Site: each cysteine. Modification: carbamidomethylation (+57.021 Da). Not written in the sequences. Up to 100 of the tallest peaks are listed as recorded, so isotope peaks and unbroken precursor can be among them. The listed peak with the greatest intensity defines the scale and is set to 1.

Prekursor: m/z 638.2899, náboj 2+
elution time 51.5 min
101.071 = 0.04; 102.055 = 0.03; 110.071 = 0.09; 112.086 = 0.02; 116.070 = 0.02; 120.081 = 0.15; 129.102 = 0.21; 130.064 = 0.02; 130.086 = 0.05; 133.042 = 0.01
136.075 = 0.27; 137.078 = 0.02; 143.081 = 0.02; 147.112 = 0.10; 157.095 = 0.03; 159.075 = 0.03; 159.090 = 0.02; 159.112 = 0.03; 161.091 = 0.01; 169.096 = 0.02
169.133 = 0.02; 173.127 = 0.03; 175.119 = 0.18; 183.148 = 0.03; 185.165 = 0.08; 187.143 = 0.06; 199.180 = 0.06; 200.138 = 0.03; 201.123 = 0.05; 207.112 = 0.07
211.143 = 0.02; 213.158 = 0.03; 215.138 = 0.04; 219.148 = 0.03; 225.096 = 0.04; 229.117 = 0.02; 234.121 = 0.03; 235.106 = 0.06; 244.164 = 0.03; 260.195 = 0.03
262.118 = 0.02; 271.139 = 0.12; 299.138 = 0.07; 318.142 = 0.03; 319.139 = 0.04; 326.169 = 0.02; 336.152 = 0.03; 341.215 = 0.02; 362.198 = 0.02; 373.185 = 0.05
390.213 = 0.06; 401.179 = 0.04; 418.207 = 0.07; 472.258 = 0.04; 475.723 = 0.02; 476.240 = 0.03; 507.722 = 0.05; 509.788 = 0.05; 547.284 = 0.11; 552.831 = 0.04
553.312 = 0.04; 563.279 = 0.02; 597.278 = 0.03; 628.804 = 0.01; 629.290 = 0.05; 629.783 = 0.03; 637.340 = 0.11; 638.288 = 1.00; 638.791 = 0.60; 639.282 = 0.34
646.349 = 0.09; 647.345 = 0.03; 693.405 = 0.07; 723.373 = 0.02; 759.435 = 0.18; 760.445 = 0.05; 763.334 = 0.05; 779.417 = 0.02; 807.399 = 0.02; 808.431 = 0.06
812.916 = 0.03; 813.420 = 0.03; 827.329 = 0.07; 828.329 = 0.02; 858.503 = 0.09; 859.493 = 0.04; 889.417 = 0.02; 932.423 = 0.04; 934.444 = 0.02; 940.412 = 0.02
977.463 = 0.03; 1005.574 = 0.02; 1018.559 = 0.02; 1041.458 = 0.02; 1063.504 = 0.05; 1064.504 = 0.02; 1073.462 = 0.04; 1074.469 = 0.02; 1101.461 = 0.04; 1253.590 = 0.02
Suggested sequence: AYTLFM[Oxidation]DENR (confidence 99%)
Chemical formula: C55H82N14O19S | Monoisotopic mass: 1274.5601 Da | Precursor error: +4.0 ppm | Intensity explained: 17% | Bond coverage: 4 of 9 | Taxon: Nasonia vitripennis | Measured neutral mass: 1274.565 Da | Residues the ladder does not order: A1-Y2, F5-N9
Annotated peaks: 136.075 = Imm-Y, 175.119 = y1, 120.081 = Imm-F, 207.112 = a2, 827.329 = y6, 235.106 = b2, 763.334 = y6-CH4SO, 401.179 = y3-NH3, 318.142 = b3-H2O, 336.152 = b3, 977.463 = y8-CH4SO, 102.055 = Imm-E, 940.412 = y7, 112.086 = Imm-R-NH3, 828.329 = y6 isotope, 1041.458 = y8, 137.078 = Imm-Y isotope
Another precursor seems to contribute: VGNFVLVANNTK [z=2] - 147.112 = y1, 157.095 = b2, 271.139 = b3, 362.198 = y3, 418.207 = b4, 476.240 = y4, 646.349 = y6, 759.435 = y7, 858.503 = y8

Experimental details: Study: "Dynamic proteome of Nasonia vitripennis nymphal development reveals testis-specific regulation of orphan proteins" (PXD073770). organism=Nasonia vitripennis. The enzyme used for digestion was trypsin. Data acquired on Q Exactive HF.